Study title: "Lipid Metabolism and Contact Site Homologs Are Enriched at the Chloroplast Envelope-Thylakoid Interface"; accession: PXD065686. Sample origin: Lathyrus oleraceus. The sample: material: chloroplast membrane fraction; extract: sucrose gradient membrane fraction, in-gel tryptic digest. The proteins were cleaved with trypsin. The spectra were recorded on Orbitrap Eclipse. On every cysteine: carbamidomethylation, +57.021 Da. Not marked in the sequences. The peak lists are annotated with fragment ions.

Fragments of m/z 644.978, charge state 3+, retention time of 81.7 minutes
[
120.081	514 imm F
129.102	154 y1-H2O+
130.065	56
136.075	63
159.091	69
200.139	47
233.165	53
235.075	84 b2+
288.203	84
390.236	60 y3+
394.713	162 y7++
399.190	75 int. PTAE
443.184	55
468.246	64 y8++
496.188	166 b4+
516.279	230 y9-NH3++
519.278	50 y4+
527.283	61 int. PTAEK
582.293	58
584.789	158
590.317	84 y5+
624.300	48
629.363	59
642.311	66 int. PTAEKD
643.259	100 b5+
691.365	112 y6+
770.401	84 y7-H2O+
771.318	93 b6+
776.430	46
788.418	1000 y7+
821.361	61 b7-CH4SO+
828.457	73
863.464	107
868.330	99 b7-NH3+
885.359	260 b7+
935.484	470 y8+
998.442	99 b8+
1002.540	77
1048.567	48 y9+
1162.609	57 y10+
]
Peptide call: M[Oxidation]SNFFQNIFPTAEKDK, confident, 99%
Modified residues: oxidation on M1 | Intensity explained: 80% | Backbone bonds with an ion: 11 of 15 | Protein match: Uncharacterized protein (KIW84_073526, A0A9D4ZVQ1) | Location: 254-269 | Protein's organism: Pisum sativum | Precursor neutral mass: 1931.912 Da | Stretches of unproven order: M1-S2, N3-F4, K14-K16